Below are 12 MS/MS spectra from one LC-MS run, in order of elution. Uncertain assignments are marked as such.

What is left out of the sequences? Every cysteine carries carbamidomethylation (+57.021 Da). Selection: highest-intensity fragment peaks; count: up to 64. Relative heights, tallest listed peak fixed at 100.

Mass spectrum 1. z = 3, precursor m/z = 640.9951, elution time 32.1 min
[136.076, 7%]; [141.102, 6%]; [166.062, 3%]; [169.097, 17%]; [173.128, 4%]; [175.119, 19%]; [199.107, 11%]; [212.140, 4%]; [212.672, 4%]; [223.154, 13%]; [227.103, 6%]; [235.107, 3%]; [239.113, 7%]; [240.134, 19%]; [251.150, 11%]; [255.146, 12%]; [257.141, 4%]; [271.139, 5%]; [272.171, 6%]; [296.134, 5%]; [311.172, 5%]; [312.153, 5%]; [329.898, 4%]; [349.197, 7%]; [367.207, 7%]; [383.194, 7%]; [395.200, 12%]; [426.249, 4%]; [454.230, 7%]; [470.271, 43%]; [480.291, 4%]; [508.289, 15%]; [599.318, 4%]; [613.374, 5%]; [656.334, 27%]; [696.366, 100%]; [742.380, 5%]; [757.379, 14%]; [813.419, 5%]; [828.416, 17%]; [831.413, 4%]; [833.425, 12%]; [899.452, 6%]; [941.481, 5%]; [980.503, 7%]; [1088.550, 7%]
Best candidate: VGTHLYAAQFHPEPTPR
Reliability: almost certain
Alternatives: n/a
Elemental formula: C88H129N25O24
Intensity explained: 69%
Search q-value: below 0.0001
Interpreted peaks: immonium Y = 136.076; y1 = 175.119; internal-PT = 199.107; internal-HL-28 = 223.154; internal-PE = 227.103; internal-YA = 235.107; internal-TH = 239.113; b3-18 = 240.134; internal-HL = 251.150; y2-17 = 255.146; internal-AAQ = 271.139; y2 = 272.171; internal-GTH = 296.134; a4 = 367.207; b4 = 395.200; y4 = 470.271; a5 = 480.291; b5 = 508.289; y5 = 599.318; y6 = 696.366; b7 = 742.380; b8 = 813.419; y7 = 833.425; b9 = 941.481; y8 = 980.503; b10 = 1088.550

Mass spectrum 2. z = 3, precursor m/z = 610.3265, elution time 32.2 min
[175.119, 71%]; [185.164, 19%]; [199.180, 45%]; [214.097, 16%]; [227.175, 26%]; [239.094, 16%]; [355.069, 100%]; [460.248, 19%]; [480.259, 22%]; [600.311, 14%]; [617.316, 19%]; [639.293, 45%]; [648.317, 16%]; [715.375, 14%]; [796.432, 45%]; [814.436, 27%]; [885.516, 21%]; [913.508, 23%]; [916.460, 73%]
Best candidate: VSLRADATVPTTHGTFR
Reliability: highly likely
Alternatives: n/a
Elemental formula: C79H129N25O25
Intensity explained: 48%
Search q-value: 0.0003
Interpreted peaks: y1 = 175.119; y4 = 480.259; y5 = 617.316; b8-18 = 796.432; b8 = 814.436; a9 = 885.516; b9 = 913.508; y8 = 916.460

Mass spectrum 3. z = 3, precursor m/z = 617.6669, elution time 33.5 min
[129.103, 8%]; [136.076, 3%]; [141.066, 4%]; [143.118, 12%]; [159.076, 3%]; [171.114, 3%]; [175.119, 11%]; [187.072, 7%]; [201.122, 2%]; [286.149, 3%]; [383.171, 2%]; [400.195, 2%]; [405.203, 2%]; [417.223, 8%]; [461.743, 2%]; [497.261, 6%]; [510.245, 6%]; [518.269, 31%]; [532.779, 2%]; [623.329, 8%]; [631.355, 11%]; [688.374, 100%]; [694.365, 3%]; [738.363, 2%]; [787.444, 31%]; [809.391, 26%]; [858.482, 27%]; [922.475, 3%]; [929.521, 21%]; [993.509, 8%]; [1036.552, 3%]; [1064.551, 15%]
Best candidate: ADLTRHDIAAVGITNQR
Reliability: highly likely
Alternatives: ADITRHDIAAVGITNQR (less likely)
Elemental formula: C77H131N27O26
Intensity explained: 92%
Interpreted peaks (best match): internal-AV-28 = 143.118; a2 = 159.076; internal-AV = 171.114; y1 = 175.119; b2 = 187.072; y2-17 = 286.149; y3-17 = 400.195; b7^2+ = 405.203; y3 = 417.223; b8^2+ = 461.743; b9^2+ = 497.261; internal-TRHD = 510.245; y4 = 518.269; b10^2+ = 532.779; y5 = 631.355; y6 = 688.374; b6 = 694.365; y7 = 787.444; b7 = 809.391; y8 = 858.482; b8 = 922.475; y9 = 929.521; b9 = 993.509; a10 = 1036.552; b10 = 1064.551

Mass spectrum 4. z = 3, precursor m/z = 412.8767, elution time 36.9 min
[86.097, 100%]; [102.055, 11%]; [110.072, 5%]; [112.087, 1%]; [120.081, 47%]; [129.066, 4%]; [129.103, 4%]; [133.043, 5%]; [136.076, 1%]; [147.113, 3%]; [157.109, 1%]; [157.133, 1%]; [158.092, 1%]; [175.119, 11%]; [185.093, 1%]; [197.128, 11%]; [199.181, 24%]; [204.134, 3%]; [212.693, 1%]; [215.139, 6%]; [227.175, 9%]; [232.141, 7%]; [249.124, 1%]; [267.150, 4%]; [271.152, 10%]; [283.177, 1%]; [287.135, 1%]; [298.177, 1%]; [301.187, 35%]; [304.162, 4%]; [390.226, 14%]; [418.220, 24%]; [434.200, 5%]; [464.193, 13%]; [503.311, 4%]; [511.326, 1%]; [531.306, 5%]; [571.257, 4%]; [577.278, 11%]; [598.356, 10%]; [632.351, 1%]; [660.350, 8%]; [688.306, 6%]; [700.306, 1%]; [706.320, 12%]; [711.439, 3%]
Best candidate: RNFIELCER
Reliability: almost certain
Alternatives: n/a
Elemental formula: C52H85N17O16S
Intensity explained: 66%
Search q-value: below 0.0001
Interpreted peaks: immonium L/I = 86.097; immonium E = 102.055; immonium R-17 = 112.087; immonium F = 120.081; immonium C(cam) = 133.043; y1-18 = 157.109; y1-17 = 158.092; y1 = 175.119; b2 = 271.152; y2-17 = 287.135; y2 = 304.162; a3 = 390.226; b3 = 418.220; y3 = 464.193; a4 = 503.311; b4 = 531.306; y4 = 577.278; a5 = 632.351; b5 = 660.350; y5-18 = 688.306; y5 = 706.320

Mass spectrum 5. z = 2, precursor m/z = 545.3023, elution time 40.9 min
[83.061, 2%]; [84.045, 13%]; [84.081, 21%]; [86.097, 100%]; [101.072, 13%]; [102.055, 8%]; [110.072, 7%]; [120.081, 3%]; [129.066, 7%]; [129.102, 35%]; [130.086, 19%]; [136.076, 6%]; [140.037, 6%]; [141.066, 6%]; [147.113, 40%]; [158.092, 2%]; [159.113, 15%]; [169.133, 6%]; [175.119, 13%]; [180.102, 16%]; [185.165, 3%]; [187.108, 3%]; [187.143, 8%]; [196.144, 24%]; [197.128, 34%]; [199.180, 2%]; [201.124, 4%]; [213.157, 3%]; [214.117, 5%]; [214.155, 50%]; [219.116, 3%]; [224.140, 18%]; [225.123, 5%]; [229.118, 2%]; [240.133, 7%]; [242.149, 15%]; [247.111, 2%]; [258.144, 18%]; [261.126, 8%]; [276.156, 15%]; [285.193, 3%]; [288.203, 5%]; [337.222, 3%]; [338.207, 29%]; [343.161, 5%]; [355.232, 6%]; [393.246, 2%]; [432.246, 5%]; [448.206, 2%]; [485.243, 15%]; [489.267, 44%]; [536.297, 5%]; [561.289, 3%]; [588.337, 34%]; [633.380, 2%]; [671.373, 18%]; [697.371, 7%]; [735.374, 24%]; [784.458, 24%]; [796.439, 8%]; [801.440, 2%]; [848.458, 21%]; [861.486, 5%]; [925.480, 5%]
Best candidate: QLLM[+15.9949]VGGVEK
Reliability: almost certain
Alternatives: n/a
Elemental formula: C47H84N12O15S
Intensity explained: 77%
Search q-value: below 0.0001
Interpreted peaks: immonium E-18 = 84.045; immonium K-17 = 84.081; immonium L/I = 86.097; a1 = 101.072; immonium E = 102.055; y1-18 = 129.102; y1-17 = 130.086; y1 = 147.113; internal-VE-28 = 201.124; internal-VGG = 214.117; a2 = 214.155; internal-M[+15.9949]V-28 = 219.116; b2-18 = 224.140; b2-17 = 225.123; internal-VE = 229.118; b2 = 242.149; internal-M[+15.9949]V = 247.111; y2-18 = 258.144; internal-LM[+15.9949] = 261.126; y2 = 276.156; b3-18 = 337.222; b3-17 = 338.207; internal-GGVE = 343.161; b3 = 355.232; y4 = 432.246; b4-17 = 485.243; y5 = 489.267; precursor-18^2+ = 536.297; y6 = 588.337; y7-64 = 671.373; b7-18 = 697.371; y7 = 735.374; y8-64 = 784.458; b8-18 = 796.439; y8 = 848.458; b9-18 = 925.480

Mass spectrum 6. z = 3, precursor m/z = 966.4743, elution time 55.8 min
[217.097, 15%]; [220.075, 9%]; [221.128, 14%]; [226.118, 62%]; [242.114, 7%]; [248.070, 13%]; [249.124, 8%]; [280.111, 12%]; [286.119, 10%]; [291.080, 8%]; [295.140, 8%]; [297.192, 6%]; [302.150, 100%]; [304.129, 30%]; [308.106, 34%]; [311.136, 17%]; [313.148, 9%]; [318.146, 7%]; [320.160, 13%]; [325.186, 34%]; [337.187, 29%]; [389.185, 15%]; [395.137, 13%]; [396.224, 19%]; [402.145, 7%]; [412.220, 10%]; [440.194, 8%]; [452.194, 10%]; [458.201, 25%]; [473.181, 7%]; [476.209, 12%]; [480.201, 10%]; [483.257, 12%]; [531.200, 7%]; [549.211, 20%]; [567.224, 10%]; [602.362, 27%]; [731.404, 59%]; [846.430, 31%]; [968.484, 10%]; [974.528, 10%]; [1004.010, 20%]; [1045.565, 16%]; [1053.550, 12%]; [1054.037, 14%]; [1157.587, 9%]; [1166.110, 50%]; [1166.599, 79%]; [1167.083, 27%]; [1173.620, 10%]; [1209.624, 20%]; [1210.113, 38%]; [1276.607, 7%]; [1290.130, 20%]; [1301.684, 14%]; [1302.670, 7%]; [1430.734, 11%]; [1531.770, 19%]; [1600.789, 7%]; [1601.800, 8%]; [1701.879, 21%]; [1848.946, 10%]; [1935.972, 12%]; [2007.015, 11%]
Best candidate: ATFCSPQVASFGLTEQQAKDEGREIK
Reliability: almost certain
Alternatives: n/a
Elemental formula: C124H197N35O43S
Intensity explained: 67%
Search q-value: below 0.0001
Interpreted peaks: internal-CS-28 = 220.075; internal-TF-28 = 221.128; internal-PQ = 226.118; internal-CS = 248.070; internal-TF = 249.124; internal-FC-28 = 280.111; internal-SPQ-18 = 295.140; b3-18 = 302.150; internal-FC = 308.106; internal-SPQ = 313.148; b3 = 320.160; internal-PQV = 325.186; internal-FCS = 395.137; internal-PQVA = 396.224; internal-SPQV = 412.220; internal-DEGR = 458.201; internal-CSPQ = 473.181; internal-PQVAS = 483.257; b5-18 = 549.211; b5 = 567.224; y5 = 602.362; y6 = 731.404; y7 = 846.430; y17^2+ = 968.484; y8 = 974.528; y18^2+ = 1004.010; y9 = 1045.565; y19^2+ = 1053.550; y21-17^2+ = 1157.587; y21^2+ = 1166.110; y10 = 1173.620; y22^2+ = 1209.624; y11 = 1301.684; y12 = 1430.734; y13 = 1531.770; y15 = 1701.879; y16 = 1848.946; y17 = 1935.972; y18 = 2007.015

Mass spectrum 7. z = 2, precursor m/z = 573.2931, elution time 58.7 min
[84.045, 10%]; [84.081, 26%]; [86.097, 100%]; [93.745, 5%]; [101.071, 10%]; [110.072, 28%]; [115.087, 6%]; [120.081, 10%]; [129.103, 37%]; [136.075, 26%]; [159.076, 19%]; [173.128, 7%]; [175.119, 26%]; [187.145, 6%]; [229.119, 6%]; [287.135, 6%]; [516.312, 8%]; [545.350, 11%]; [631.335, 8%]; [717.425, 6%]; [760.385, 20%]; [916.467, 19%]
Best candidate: TGAGVEDLLDR
Reliability: almost certain
Alternatives: n/a
Elemental formula: C47H80N14O19
Intensity explained: 56%
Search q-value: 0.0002
Interpreted peaks: immonium E-18 = 84.045; immonium L/I = 86.097; b2 = 159.076; y1 = 175.119; internal-VE = 229.119; b4 = 287.135; y4 = 516.312; y5 = 631.335; y6 = 760.385; y8 = 916.467

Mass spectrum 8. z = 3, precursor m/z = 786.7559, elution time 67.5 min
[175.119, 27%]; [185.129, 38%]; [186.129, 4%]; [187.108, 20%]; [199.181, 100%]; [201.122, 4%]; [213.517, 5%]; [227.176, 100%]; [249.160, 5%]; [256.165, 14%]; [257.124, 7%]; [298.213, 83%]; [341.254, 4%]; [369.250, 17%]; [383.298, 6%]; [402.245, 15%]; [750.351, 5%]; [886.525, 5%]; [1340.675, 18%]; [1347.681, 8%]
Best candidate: LLALAGQQSEDM[+15.9949]RATLLEAGVR
Reliability: about even
Alternatives: n/a
Interpreted peaks: y1 = 175.119; internal-LA = 185.129; a2 = 199.181; b2 = 227.176; internal-ALA = 256.165; internal-QQ = 257.124; b3 = 298.213; internal-LALA = 369.250; y4 = 402.245

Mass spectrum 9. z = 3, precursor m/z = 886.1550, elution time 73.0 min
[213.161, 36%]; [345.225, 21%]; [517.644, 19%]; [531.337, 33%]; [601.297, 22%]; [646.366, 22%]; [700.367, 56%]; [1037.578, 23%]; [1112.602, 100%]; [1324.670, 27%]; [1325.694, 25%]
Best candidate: TDRLDVLLLHRPDALVEPEEVAR
Reliability: about even
Alternatives: n/a
Interpreted peaks: internal-VL = 213.161; y3 = 345.225; b5 = 601.297; b6 = 700.367; y10 = 1112.602; y12 = 1324.670

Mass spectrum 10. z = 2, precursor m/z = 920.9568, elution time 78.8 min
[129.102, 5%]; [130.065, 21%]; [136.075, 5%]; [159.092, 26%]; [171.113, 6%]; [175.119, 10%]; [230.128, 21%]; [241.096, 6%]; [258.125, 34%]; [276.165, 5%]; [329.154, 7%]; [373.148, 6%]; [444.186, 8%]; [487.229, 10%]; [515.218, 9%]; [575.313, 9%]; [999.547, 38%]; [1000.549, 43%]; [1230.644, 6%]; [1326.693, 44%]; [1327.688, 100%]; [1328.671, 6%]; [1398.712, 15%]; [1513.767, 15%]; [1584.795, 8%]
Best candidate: WAADAPTEPIVDLGETR
Reliability: highly likely
Alternatives: n/a
Elemental formula: C81H125N21O28
Intensity explained: 57%
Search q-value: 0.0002
Interpreted peaks: immonium W = 159.092; internal-LG = 171.113; y1 = 175.119; a2 = 230.128; b2 = 258.125; y2 = 276.165; b4 = 444.186; a5 = 487.229; b5 = 515.218; y5 = 575.313; y9 = 999.547; y9 iso1 = 1000.549; y12 = 1326.693

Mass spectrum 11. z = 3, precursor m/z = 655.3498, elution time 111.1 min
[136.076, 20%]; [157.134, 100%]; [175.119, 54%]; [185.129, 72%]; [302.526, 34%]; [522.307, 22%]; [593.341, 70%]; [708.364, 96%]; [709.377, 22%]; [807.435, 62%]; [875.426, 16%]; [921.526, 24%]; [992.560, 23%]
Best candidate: ALETGETTAVALVDAYLAR
Reliability: highly likely
Alternatives: n/a
Elemental formula: C86H142N22O30
Intensity explained: 81%
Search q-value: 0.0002
Interpreted peaks: immonium Y = 136.076; a2 = 157.134; y1 = 175.119; b2 = 185.129; y4 = 522.307; y5 = 593.341; y6 = 708.364; y7 = 807.435

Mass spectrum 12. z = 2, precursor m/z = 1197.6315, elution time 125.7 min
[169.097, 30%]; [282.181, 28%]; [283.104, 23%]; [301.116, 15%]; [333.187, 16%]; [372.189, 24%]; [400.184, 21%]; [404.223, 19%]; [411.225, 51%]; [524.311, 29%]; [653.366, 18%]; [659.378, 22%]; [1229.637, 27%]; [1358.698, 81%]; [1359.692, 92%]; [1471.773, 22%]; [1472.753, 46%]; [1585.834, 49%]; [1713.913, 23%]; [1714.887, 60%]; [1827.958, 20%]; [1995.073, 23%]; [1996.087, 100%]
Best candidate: EGGGVPAIELIENEDIVAALASAR
Reliability: highly likely
Alternatives: n/a
Elemental formula: C103H172N28O37
Intensity explained: 62%
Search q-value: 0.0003
Interpreted peaks: internal-PAI = 282.181; b4-18 = 283.104; b4 = 301.116; y3 = 333.187; a5 = 372.189; b5 = 400.184; y4 = 404.223; internal-PAIE = 411.225; internal-PAIEL = 524.311; y7 = 659.378; y12 = 1229.637; y13 = 1358.698; y13 iso1 = 1359.692; y14 = 1471.773; y16 = 1713.913; y19 = 1995.073

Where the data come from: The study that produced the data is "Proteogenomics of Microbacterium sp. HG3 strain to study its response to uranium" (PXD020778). Taxon: Microbacterium sp. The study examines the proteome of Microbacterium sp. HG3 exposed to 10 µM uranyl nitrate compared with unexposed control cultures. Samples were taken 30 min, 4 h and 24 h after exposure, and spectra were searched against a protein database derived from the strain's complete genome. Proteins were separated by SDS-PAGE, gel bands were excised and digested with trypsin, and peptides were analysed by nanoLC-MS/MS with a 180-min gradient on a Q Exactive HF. Sample conditions: strain: HG3. Digestion protease: trypsin. The mass spectrometer was Q Exactive HF.